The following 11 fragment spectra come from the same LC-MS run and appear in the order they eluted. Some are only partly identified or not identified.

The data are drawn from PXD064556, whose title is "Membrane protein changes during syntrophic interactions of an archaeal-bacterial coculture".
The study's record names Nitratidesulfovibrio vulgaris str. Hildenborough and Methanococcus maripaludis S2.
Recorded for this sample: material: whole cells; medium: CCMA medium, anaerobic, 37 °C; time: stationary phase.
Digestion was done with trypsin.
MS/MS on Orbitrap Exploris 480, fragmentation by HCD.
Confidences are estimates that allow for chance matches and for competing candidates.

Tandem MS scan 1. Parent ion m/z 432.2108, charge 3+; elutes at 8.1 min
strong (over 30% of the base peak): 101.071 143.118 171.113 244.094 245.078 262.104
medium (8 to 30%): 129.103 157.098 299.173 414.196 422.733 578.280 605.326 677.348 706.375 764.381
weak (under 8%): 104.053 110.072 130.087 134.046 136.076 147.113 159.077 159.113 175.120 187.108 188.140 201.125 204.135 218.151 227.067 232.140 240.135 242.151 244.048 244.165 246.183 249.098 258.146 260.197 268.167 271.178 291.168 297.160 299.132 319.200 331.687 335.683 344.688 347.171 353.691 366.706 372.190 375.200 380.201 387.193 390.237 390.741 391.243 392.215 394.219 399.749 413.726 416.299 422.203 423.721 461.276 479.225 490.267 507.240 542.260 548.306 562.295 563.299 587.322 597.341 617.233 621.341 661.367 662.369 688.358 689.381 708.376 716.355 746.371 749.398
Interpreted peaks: none
Putative peptide: unknown
Part of the spectrum fits: VSVADTSGK, 2+, precursor 432.23. Ions: y1 147.113, b2 187.108, y2 204.135, y3 291.168, y4 392.215, y5 507.240, y6 578.280, y7 677.348, y8 764.381

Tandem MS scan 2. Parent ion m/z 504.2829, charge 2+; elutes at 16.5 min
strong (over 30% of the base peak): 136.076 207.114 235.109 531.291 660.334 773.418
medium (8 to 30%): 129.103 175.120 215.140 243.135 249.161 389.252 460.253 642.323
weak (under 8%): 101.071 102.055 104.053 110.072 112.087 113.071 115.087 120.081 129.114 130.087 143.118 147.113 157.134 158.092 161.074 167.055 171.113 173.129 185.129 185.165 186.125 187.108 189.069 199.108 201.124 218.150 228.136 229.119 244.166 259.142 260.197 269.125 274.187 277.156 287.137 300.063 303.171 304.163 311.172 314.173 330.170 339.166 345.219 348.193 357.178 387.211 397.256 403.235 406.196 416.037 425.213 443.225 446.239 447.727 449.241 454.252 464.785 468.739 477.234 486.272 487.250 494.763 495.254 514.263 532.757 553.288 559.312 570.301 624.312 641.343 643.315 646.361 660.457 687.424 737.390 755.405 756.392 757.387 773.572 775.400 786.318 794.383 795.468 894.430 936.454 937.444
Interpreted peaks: none
Putative peptide: no peptide assigned
Part of the spectrum fits: AYLEAGVER, 2+, precursor 504.26. Ions: y1 175.120, b2 235.109, y2 304.163, b3 348.193, y4 460.253, b4 477.234, y5 531.291, y6 660.334, y7 773.418

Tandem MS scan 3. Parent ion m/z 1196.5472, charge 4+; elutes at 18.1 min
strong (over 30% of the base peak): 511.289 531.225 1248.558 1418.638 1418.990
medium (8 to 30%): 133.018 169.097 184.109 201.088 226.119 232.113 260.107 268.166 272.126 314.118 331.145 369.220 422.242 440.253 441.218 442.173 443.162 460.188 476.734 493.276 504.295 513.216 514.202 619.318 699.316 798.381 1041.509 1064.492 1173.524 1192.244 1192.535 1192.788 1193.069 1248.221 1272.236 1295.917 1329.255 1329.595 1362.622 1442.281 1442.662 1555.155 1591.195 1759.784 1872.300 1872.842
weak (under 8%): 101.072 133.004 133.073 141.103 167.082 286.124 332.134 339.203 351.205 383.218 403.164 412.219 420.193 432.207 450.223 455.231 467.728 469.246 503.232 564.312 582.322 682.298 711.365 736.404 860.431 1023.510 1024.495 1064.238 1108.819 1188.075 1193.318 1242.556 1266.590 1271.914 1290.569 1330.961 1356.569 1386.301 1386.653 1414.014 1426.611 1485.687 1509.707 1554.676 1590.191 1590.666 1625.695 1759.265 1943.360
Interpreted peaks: none
Putative peptide: no peptide assigned

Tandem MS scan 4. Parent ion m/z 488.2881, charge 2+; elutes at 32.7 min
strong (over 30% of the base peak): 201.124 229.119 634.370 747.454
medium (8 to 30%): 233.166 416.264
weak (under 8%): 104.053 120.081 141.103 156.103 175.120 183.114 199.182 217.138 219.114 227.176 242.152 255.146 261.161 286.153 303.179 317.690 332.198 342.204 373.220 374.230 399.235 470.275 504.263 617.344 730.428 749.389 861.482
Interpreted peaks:
mz,ion
175.120,y1 +R
303.179,y2 +Q
416.264,y3 +L
634.370,y5 +FA
317.690,y5^2+
747.454,y6 +I
374.230,y6^2+
229.119,b2 +DI
342.204,b3 +I
286.153,y2-NH3
399.235,y3-NH3
470.275,y4-NH3
617.344,y5-NH3
730.428,y6-NH3
201.124,a2
199.182,int(II-CO)
219.114,int(FA)
227.176,int(II)
233.166,int(IF-CO)
242.152,int(LQ)
261.161,int(IF)
332.198,int(IFA)
120.081,F immonium
Putative peptide: DIIFALQR
Reliability: fairly high, 85%
Other contenders: -
Calculated mass: 974.5549 Da | Share of listed intensity explained: 94% | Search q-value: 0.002 | Stretches of unproven order: D1-I2, F4-A5

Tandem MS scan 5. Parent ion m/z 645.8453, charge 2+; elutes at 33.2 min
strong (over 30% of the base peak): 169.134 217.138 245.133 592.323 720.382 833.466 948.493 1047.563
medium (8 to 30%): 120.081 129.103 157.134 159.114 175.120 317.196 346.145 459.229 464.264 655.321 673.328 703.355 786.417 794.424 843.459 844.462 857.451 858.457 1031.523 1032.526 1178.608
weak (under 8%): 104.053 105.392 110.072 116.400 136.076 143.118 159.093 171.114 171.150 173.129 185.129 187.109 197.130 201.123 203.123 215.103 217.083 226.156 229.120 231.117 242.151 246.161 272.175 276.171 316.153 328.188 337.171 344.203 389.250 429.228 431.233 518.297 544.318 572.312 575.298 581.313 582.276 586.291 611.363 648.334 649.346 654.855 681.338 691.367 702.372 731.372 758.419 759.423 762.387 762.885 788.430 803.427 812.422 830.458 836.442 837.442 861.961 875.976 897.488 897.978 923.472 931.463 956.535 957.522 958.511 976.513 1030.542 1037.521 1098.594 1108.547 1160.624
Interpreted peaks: none
Putative peptide: no peptide assigned
Part of the spectrum fits: SRAEAASIAVVTDFKGMPVEELTR, 4+, precursor 645.09. Ions: y1 175.120, y3 389.250, y4 518.297, b6 586.291, b7 673.328, y7 843.459, b9 857.451, y9 1031.523

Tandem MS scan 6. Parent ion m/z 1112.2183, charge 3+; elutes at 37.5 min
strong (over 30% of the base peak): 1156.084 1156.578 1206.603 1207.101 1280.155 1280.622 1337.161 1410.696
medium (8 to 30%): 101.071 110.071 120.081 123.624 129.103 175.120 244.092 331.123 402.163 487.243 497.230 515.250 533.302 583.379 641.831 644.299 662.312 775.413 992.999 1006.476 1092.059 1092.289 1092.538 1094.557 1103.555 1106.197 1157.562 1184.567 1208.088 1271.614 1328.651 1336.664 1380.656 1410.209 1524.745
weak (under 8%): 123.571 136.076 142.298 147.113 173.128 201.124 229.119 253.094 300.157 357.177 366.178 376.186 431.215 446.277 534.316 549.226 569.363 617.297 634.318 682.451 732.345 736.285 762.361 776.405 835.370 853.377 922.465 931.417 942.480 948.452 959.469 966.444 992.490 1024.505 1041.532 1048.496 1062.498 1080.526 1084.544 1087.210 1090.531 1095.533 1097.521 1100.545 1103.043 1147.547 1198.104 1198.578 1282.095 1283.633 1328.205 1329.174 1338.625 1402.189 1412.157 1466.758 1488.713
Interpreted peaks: none
Putative peptide: not identified

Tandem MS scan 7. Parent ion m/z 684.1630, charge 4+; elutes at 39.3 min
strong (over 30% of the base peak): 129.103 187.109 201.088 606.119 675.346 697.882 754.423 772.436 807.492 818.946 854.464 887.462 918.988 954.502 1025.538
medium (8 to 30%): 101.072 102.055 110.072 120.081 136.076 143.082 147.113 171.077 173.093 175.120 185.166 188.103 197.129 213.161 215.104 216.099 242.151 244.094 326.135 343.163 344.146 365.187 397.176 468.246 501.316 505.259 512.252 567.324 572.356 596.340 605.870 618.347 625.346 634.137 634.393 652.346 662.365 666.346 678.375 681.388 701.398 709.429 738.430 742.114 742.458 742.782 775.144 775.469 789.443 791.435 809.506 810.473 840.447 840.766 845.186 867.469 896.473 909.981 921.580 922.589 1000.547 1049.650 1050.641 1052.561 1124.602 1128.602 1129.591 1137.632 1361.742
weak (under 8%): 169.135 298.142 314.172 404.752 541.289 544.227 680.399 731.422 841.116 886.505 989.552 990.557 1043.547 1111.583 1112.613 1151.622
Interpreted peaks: none
Putative peptide: unidentified
Part of the spectrum fits: KLPAGEIVLQLDAEANVLR, 3+, precursor 683.73. Ions: y1 175.120, y4 501.316, y5 572.356, b6 596.340, y6 701.398, b7 709.429, y7 772.436, y8 887.462, b9 921.580, y9 1000.547, y10 1128.602

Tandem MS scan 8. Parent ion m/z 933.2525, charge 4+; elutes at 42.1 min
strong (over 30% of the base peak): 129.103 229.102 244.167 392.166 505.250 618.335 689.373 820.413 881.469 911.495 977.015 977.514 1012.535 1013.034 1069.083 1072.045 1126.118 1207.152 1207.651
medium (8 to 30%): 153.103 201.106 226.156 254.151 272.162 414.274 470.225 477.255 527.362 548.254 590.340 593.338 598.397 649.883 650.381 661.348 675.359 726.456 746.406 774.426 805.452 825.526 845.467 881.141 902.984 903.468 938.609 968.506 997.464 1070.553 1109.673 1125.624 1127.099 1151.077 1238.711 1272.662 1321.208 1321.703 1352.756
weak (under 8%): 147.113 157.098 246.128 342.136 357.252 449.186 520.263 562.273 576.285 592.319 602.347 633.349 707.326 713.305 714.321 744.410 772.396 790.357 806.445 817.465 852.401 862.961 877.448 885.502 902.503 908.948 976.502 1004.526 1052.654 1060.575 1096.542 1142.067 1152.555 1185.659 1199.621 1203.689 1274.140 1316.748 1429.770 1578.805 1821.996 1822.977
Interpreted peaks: none
Putative peptide: unknown
Part of the spectrum fits: GVPMYLLAMPDEKNEGNLVQAIGIPK, 3+, precursor 933.17. Ions: y1 147.113, b2 157.098, y2 244.167, b3 254.151, y3 357.252, y4 414.274, b5 548.254, y6 598.397, y7 726.456, b7 774.426, y9 938.609, b9 976.502, y11 1109.673, y12 1238.711, y13 1352.756

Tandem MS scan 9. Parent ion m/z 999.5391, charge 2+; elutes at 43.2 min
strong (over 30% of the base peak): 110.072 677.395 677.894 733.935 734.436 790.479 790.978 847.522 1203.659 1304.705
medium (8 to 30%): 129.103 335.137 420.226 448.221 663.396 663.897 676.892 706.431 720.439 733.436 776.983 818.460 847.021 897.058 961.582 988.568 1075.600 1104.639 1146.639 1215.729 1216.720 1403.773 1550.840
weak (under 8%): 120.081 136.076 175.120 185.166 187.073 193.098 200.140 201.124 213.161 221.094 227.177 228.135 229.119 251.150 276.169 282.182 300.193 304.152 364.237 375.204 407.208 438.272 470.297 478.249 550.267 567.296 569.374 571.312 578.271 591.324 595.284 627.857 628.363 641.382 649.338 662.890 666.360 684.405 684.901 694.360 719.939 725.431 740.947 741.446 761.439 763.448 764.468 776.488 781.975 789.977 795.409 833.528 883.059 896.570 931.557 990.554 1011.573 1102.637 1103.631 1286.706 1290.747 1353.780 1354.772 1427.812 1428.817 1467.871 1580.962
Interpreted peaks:
mz,ion
175.120,y1 +R
276.169,y2 +T
407.208,y3 +M
478.249,y4 +A
591.324,y5 +L
761.439,y6 +K[+42.0106]
818.460,y7 +G
988.568,y9 +GI
1075.600,y10 +S
1146.639,y11 +A
1203.659,y12 +G
1304.705,y13 +T
1403.773,y14 +V
1550.840,y15 +F
221.094,b2 +GY
335.137,b3 +N
448.221,b4 +I
595.284,b5 +F
694.360,b6 +V
795.409,b7 +T
1286.706,y13-H2O
578.271,b5-NH3
193.098,a2
420.226,a4
567.296,a5
228.135,int(GIG)
375.204,int(NIF)
120.081,F immonium
136.076,Y immonium
Putative peptide: GYNIFVTGASGIGK[+42.0106]LAMTR
Reliability: high, 99%
Other contenders: -
Calculated mass: 1997.0404 Da | Share of listed intensity explained: 24% | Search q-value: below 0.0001 | Stretches of unproven order: G1-Y2, G11-I12
Likely co-fragmented peptide: VLSLGVHGPLELHLILVEG, 2+, precursor 998.09. Ions: b2 213.161, b3 300.193, y3 304.152, b5 470.297, b7 706.431, b8 763.448, b11 1102.637

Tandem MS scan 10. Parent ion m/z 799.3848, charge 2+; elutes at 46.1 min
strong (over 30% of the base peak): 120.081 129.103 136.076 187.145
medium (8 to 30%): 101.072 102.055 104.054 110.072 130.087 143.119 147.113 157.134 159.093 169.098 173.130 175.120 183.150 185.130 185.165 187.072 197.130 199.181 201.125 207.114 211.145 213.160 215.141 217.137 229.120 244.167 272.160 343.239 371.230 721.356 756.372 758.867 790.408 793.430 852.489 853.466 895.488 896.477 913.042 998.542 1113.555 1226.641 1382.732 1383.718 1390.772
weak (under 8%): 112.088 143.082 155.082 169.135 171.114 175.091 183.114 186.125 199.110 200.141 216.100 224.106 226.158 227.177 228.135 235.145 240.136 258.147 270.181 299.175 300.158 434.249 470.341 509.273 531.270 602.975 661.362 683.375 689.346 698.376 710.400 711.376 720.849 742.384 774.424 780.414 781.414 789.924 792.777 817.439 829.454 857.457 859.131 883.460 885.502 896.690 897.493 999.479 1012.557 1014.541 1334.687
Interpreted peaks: none
Putative peptide: no peptide assigned

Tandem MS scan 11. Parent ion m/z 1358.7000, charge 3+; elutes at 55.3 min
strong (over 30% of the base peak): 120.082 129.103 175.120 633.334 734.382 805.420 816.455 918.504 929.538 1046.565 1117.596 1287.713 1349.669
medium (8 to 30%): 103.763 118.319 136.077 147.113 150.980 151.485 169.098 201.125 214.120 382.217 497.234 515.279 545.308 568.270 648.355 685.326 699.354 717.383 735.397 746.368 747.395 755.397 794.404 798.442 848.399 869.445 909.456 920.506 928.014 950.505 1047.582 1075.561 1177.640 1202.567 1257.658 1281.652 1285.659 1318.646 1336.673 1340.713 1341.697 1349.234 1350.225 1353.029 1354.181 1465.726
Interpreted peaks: none
Putative peptide: no peptide assigned